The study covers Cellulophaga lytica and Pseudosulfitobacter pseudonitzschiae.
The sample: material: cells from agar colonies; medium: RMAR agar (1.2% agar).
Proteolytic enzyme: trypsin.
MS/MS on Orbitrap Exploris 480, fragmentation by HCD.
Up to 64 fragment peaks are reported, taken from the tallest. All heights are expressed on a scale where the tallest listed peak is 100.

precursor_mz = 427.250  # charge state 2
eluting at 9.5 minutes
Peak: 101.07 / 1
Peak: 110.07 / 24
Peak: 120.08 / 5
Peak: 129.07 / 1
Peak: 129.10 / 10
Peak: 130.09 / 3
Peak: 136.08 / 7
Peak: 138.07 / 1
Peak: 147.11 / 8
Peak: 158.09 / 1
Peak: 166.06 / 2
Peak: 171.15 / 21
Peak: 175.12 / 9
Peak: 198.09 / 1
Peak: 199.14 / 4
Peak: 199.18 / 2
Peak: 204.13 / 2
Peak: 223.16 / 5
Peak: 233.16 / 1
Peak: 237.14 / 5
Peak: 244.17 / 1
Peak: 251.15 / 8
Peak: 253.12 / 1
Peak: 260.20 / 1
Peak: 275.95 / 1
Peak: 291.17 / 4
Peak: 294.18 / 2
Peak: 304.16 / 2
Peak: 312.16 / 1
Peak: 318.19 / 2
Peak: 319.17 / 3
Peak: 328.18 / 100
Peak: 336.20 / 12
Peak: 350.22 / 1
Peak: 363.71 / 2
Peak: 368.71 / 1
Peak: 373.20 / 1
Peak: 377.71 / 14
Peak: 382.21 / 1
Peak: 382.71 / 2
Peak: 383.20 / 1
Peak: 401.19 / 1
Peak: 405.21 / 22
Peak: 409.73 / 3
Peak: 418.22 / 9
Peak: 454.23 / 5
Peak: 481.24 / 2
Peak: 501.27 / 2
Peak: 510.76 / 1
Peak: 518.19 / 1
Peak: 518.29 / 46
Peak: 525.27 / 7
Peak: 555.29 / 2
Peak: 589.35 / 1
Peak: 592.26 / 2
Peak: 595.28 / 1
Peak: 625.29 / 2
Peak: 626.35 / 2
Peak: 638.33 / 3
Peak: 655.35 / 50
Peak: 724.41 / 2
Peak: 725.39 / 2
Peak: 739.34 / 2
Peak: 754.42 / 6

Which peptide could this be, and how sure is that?
* VVHLTER	0.99

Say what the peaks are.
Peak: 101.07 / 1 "unassigned"
Peak: 110.07 / 24 "Imm-H"
Peak: 120.08 / 5 "unassigned"
Peak: 129.07 / 1 "unassigned"
Peak: 129.10 / 10 "unassigned"
Peak: 130.09 / 3 "unassigned"
Peak: 136.08 / 7 "unassigned"
Peak: 138.07 / 1 "unassigned"
Peak: 147.11 / 8 "unassigned"
Peak: 158.09 / 1 "y1-17"
Peak: 166.06 / 2 "unassigned"
Peak: 171.15 / 21 "a2"
Peak: 175.12 / 9 "y1"
Peak: 198.09 / 1 "unassigned"
Peak: 199.14 / 4 "b2"
Peak: 199.18 / 2 "unassigned"
Peak: 204.13 / 2 "unassigned"
Peak: 223.16 / 5 "HL-28 internal"
Peak: 233.16 / 1 "unassigned"
Peak: 237.14 / 5 "VH internal"
Peak: 244.17 / 1 "unassigned"
Peak: 251.15 / 8 "HL internal"
Peak: 253.12 / 1 "unassigned"
Peak: 260.20 / 1 "unassigned"
Peak: 275.95 / 1 "unassigned"
Peak: 291.17 / 4 "unassigned"
Peak: 294.18 / 2 "unassigned"
Peak: 304.16 / 2 "y2"
Peak: 312.16 / 1 "unassigned"
Peak: 318.19 / 2 "b3-18"
Peak: 319.17 / 3 "y5-18(2+)"
Peak: 328.18 / 100 "y5(2+)"
Peak: 336.20 / 12 "b3"
Peak: 350.22 / 1 "VHL internal"
Peak: 363.71 / 2 "unassigned"
Peak: 368.71 / 1 "y6-18(2+)"
Peak: 373.20 / 1 "unassigned"
Peak: 377.71 / 14 "y6(2+)"
Peak: 382.21 / 1 "unassigned"
Peak: 382.71 / 2 "unassigned"
Peak: 383.20 / 1 "unassigned"
Peak: 401.19 / 1 "unassigned"
Peak: 405.21 / 22 "y3"
Peak: 409.73 / 3 "unassigned"
Peak: 418.22 / 9 "unassigned"
Peak: 454.23 / 5 "unassigned"
Peak: 481.24 / 2 "HLTE internal"
Peak: 501.27 / 2 "unassigned"
Peak: 510.76 / 1 "unassigned"
Peak: 518.19 / 1 "unassigned"
Peak: 518.29 / 46 "y4"
Peak: 525.27 / 7 "unassigned"
Peak: 555.29 / 2 "unassigned"
Peak: 589.35 / 1 "unassigned"
Peak: 592.26 / 2 "unassigned"
Peak: 595.28 / 1 "unassigned"
Peak: 625.29 / 2 "unassigned"
Peak: 626.35 / 2 "unassigned"
Peak: 638.33 / 3 "unassigned"
Peak: 655.35 / 50 "y5"
Peak: 724.41 / 2 "unassigned"
Peak: 725.39 / 2 "unassigned"
Peak: 739.34 / 2 "unassigned"
Peak: 754.42 / 6 "y6"